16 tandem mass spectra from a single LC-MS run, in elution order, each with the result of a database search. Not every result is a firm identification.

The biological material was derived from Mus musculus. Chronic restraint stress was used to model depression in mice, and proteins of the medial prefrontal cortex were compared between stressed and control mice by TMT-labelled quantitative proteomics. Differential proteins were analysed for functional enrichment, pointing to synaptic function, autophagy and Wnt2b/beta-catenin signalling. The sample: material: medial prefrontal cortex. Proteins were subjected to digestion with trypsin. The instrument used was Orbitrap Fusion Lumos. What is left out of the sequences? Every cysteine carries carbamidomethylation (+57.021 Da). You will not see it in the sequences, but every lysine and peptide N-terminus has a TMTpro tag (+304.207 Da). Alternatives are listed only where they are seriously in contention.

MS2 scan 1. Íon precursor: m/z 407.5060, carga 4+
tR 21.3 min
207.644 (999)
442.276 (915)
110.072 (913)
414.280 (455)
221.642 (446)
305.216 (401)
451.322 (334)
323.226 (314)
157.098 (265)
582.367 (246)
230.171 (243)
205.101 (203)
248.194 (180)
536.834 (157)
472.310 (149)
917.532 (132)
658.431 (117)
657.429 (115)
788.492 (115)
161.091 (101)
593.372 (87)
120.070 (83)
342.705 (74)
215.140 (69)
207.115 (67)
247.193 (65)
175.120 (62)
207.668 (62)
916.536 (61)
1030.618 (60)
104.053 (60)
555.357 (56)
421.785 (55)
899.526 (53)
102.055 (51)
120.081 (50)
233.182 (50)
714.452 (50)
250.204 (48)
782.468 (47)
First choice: not identified
Measured neutral mass: 1625.995 Da

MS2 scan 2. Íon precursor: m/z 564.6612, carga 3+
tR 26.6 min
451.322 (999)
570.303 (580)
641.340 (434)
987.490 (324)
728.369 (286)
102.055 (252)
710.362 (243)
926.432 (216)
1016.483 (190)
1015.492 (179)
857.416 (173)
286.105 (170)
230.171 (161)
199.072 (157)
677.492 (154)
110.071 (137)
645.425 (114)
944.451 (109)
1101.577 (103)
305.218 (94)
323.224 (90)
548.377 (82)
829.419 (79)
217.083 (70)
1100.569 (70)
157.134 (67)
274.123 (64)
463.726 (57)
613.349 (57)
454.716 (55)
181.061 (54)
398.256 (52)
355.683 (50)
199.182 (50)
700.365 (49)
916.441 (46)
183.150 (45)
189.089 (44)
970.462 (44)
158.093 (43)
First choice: not identified
Measured neutral mass: 1690.962 Da

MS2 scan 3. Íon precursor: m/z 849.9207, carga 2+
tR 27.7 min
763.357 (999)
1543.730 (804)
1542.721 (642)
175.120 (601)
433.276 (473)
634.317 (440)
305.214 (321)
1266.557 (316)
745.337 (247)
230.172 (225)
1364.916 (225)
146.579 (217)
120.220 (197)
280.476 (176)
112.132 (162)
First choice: QTWTDEGSVSER 0.90
Modified residues: only the fixed ones | Calculated monoisotopic mass: 1697.8181 Da | Explained intensity: 56% | Protein match: Endoplasmic reticulum aminopeptidase 1 (Erap1, Q9EQH2) | Position in protein: 703-714 | Protein's organism: Mus musculus | Measured neutral mass: 1697.827 Da | Order taken from the database: T2-D5, G7-E11
Annotation: y1 = 175.12; cleaved tag = 305.21; b1 = 433.28; y6 = 634.32; y7-H2O = 745.34; y7 = 763.36; y11 = 1266.56

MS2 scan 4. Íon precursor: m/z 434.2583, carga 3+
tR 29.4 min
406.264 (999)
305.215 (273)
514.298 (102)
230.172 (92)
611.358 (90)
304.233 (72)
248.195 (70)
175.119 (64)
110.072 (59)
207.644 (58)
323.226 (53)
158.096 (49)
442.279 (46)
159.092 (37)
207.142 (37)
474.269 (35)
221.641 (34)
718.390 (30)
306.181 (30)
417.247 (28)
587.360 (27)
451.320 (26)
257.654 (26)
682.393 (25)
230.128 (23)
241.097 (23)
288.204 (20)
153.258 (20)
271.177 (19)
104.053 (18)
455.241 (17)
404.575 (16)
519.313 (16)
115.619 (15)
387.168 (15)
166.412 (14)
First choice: no reliable match
Measured neutral mass: 1299.753 Da

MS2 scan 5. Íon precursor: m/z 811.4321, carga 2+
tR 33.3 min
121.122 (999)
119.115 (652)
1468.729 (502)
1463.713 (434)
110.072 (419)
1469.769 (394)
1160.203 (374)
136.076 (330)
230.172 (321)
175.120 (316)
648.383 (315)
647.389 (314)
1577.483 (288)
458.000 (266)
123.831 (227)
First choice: not identified
Measured neutral mass: 1620.850 Da

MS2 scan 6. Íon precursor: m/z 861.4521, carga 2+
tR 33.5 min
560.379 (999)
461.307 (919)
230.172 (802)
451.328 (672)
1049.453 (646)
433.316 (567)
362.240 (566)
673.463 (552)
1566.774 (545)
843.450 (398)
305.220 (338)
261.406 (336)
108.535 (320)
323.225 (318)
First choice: none found
Measured neutral mass: 1720.890 Da

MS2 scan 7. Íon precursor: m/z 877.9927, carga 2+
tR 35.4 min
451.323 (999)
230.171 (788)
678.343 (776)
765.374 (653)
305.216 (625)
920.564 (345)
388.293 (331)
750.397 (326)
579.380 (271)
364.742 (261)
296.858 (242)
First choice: none found
Measured neutral mass: 1753.971 Da

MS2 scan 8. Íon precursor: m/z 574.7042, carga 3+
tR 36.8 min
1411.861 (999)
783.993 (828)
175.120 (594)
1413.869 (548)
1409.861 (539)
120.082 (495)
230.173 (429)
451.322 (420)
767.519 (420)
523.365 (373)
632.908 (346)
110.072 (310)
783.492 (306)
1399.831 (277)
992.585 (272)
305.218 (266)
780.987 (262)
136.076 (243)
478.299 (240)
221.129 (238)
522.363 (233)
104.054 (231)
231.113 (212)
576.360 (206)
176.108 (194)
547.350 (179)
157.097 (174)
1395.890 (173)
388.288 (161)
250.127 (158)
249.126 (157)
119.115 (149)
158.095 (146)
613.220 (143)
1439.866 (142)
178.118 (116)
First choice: SMKPVLIAVR 0.65
Measured neutral mass: 1721.091 Da
Annotation: M immonium = 104.05; y1-NH3 = 158.10; y1 = 175.12; cleaved tag = 305.22; b3++ = 478.30; b5++ = 576.36; b6++ = 632.91; y7 = 767.52

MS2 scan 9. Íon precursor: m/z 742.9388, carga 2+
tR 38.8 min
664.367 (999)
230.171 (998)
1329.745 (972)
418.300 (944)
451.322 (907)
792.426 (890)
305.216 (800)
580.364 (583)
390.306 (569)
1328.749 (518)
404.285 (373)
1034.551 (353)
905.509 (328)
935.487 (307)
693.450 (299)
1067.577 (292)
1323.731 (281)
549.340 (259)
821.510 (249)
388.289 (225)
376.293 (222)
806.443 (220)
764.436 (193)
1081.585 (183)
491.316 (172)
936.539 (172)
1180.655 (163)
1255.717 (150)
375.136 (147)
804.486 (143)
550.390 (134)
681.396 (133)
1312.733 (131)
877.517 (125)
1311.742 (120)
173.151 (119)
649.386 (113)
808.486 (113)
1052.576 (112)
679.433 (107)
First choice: IMDQIEK 0.90
Modified residues: only the fixed ones | Calculated monoisotopic mass: 1483.8565 Da | Explained intensity: 58% | Protein match: Rab5 GDP/GTP exchange factor (Rabgef1, Q9JM13) | Position in protein: 207-213 | Protein's organism: Mus musculus | Measured neutral mass: 1483.863 Da | Order taken from the database: none
Annotation: cleaved tag = 305.22; int(MDQ) = 375.14; a1 = 390.31; b1 = 418.30; y1 = 451.32; b2 = 549.34; y2 = 580.36; b3 = 664.37; y3 = 693.45; a4 = 764.44; b4 = 792.43; y4-NH3 = 804.49; y4 = 821.51; a5 = 877.52; b5 = 905.51; y5 = 936.54; b6 = 1034.55; y6 = 1067.58

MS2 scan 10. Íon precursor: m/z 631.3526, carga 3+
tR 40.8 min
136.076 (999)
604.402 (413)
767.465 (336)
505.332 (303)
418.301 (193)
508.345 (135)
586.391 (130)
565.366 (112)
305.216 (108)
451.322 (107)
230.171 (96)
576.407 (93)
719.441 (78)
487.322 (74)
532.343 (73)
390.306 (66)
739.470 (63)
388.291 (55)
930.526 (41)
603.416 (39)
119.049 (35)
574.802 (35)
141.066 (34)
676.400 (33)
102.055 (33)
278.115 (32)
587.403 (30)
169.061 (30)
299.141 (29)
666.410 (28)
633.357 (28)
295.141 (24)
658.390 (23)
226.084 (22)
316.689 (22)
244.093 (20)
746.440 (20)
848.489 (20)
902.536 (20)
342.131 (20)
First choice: unknown
Measured neutral mass: 1891.036 Da

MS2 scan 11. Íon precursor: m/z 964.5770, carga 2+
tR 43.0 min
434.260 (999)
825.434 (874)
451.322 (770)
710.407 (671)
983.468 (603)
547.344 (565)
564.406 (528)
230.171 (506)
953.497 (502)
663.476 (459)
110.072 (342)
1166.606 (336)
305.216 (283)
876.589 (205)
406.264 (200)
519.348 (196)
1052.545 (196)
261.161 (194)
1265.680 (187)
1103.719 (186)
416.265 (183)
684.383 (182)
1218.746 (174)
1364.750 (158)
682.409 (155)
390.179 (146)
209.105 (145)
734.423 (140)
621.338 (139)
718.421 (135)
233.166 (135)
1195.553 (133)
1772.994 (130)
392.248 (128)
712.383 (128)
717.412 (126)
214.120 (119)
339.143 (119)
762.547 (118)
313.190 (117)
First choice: no confident match
Measured neutral mass: 1927.139 Da

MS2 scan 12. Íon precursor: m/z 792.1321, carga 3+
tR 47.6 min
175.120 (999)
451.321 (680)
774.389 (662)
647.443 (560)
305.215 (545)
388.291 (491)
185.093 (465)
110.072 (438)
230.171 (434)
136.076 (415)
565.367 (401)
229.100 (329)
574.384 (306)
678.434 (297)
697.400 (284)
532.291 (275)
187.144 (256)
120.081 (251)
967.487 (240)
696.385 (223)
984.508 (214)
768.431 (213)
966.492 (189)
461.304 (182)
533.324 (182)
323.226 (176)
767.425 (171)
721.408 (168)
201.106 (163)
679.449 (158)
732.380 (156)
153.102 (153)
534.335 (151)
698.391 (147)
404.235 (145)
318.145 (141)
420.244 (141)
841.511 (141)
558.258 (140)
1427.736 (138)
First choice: no confident match
Measured neutral mass: 2373.374 Da

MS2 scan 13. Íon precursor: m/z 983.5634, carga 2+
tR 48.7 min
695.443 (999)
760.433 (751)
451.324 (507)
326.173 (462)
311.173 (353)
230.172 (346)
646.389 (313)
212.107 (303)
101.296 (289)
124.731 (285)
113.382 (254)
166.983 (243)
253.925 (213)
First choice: NNLNPVWEPFK 0.70
Measured neutral mass: 1965.112 Da
Annotation: int(NPV) = 311.17; y1 = 451.32; b3 = 646.39; y3 = 695.44; b4 = 760.43

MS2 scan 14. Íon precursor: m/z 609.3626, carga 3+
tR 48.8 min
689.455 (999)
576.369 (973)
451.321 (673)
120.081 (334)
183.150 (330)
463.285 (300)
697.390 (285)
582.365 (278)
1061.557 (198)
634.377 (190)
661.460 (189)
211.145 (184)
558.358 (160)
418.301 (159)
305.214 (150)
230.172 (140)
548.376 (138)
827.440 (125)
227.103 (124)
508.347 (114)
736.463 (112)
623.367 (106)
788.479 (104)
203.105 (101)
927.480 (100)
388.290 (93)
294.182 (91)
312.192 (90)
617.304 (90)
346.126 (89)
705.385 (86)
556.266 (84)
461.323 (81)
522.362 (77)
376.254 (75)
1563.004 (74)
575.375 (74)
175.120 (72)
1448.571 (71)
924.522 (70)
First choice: ASLLPLTEDMK 0.98
Modified residues: only the fixed ones | Calculated monoisotopic mass: 1825.0516 Da | Explained intensity: 67% | Protein match: Diphthine methyltransferase (Dph7, Q9CYU6) | Position in protein: 402-412 | Protein's organism: Mus musculus | Measured neutral mass: 1825.066 Da | Order taken from the database: P5-L6, T7-E8
Annotation: int(LP-CO) = 183.15; int(LP) = 211.15; int(PLT-H2O) = 294.18; cleaved tag = 305.21; int(PLT) = 312.19; int(TED) = 346.13; b1 = 376.25; y1 = 451.32; b2 = 463.29; a3 = 548.38; int(PLTED) = 556.27; b3-H2O = 558.36; b3 = 576.37; y2 = 582.37; a4 = 661.46; b4 = 689.46; y3 = 697.39; y5 = 927.48

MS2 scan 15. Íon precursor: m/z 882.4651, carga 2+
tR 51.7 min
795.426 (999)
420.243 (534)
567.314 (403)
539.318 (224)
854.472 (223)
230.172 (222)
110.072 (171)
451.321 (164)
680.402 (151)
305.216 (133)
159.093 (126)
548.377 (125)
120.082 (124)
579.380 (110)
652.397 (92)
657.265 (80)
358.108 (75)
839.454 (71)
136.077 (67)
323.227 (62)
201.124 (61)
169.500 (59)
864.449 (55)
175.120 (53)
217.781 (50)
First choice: no confident match
Measured neutral mass: 1762.916 Da

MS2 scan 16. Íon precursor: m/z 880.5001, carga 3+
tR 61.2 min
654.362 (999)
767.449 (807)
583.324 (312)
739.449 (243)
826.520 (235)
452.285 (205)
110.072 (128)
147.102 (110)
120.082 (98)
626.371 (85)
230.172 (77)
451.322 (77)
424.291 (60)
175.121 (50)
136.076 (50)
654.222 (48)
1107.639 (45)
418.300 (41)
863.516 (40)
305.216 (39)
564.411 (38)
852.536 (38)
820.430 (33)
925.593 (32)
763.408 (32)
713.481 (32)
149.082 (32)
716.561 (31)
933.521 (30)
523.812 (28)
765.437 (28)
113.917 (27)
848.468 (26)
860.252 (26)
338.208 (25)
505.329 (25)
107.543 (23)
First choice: no reliable match
Measured neutral mass: 2638.478 Da